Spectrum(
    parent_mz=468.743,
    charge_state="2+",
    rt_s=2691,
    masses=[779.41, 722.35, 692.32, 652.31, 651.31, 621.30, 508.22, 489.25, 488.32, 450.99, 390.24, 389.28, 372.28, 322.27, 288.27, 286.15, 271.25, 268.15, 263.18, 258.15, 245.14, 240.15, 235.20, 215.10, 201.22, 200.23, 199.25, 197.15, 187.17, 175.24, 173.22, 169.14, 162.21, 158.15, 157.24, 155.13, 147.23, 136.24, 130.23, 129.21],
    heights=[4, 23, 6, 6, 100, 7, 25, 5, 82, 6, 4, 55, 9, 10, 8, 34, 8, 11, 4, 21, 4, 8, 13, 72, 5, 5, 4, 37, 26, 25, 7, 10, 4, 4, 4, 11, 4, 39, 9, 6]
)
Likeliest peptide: (+42.01)-DGAYVTLR
Assignment confidence: 0.80
Runners-up: none close
Observed mass: 935.471 Da
Peak labels: {"y5": 651.31, "y4": 488.32, "b2": 215.10, "y3": 389.28, "Y immonium": 136.24, "b2-H2O": 197.15, "b3": 286.15, "a2": 187.17, "y1": 175.24, "y6": 722.35, "a3": 258.15, "b3-H2O": 268.15, "y3-NH3": 372.28, "a1": 130.23, "y2": 288.27, "y2-NH3": 271.25, "a6": 621.30, "y5 13C": 652.31, "y4 13C": 489.25, "y7": 779.41}

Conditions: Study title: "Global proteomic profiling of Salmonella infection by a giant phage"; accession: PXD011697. Biological source: Salmonella phage SPN3US. Conditions of this sample: material: cells; medium: M9CA medium with glucose. The proteins were cleaved with trypsin. The peptides were measured on Orbitrap Fusion Lumos. Fragment m/z values are accurate only to about 0.5.